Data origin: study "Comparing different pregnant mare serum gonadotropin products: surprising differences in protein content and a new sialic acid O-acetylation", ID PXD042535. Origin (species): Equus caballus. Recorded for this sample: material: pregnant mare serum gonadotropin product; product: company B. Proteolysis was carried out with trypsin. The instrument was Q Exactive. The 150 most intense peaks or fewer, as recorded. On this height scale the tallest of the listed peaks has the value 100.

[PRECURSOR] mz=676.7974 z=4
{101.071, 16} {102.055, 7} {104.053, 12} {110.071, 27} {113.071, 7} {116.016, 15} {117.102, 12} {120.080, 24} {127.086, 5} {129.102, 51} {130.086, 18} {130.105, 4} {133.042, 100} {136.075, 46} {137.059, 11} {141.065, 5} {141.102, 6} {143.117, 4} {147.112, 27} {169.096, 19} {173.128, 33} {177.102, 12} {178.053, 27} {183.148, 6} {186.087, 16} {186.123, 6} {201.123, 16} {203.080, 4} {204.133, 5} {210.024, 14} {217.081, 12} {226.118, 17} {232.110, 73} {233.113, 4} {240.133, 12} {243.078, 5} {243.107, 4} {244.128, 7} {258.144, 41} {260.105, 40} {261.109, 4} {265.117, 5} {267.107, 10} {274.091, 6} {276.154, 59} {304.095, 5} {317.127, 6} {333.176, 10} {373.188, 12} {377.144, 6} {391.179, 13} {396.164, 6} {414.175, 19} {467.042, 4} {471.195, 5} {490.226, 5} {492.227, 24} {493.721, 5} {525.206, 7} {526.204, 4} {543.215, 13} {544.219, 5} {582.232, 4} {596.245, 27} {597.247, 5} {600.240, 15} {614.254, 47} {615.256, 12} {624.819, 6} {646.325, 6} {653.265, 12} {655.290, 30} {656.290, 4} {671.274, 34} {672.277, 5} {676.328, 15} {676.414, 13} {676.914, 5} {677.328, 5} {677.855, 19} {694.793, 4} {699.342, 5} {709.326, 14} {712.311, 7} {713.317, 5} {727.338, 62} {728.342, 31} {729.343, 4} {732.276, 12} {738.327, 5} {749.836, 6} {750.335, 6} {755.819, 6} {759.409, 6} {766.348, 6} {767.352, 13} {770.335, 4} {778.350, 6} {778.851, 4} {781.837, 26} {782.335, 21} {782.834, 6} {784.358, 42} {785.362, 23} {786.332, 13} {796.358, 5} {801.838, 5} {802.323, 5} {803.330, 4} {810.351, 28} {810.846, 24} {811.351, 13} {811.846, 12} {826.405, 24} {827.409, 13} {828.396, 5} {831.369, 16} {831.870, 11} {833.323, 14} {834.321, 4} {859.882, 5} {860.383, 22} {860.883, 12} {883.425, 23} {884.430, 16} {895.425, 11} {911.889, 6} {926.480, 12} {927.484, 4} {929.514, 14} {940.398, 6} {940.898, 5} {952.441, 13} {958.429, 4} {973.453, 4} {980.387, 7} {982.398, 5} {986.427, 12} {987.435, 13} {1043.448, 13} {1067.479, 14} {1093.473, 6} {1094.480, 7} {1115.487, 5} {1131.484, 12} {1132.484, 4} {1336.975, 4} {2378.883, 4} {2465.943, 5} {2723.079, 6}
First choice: EFHEAIVC(cam)VGM(ox)DK(cam)SEIMYTDEK (long shot, 30%) / EFHEAIVC(cam)VGMDK(cam)SEIM(ox)YTDEK (long shot, 20%) / EFHEAIVC(cam)VGM(cam)DKSEIM(ox)YTDEK (long shot, 15%) / EFHEAIVC(cam)VGMD(cam)KSEIM(ox)YTDEK (long shot, 10%) / none of these (long shot, 25%)
The site of the modification is ambiguous.
Precursor neutral mass: 2703.160 Da
What each peak is (top candidate): 102.055 is a1, 104.053 is imm M, 110.071 is imm H, 120.080 is imm F, 129.102 is y1-H2O, 130.086 is y1-NH3, 130.105 is y1-H2O iso1, 133.042 is imm C(cam), 136.075 is imm Y, 147.112 is y1, 258.144 is y2-H2O, 276.154 is y2, 317.127 is internal C(cam)VG, 373.188 is internal IVC(cam), 391.179 is y3, 396.164 is b3-H2O, 414.175 is b3, 492.227 is y4, 493.721 is b8^2, 525.206 is b4-H2O, 526.204 is b4-H2O iso1, 543.215 is b4, 544.219 is b4 iso1, 596.245 is b5-H2O, 597.247 is b5-H2O iso1, 614.254 is b5, 615.256 is b5 iso1, 655.290 is y5, 656.290 is y5 iso1, 699.342 is a6, 709.326 is b6-H2O, 727.338 is b6, 728.342 is b6 iso1, 729.343 is b6 iso2, 738.327 is b18^3, 749.836 is y12-CH4SO^2, 750.335 is y12-CH4SO^2 iso1, 778.350 is y13-CH4SO^2, 778.851 is y13-CH4SO^2 iso1, 781.837 is y12^2, 782.335 is y12^2 iso1, 782.834 is y12^2 iso2, 786.332 is y6, 801.838 is y13-NH3^2, 810.351 is y13^2, 810.846 is y13^2 iso1, 811.351 is y13^2 iso2, 811.846 is y13^2 iso3, 826.405 is b7, 827.409 is b7 iso1, 859.882 is y14^2, 986.427 is b8, 987.435 is b8 iso1, 1115.487 is y9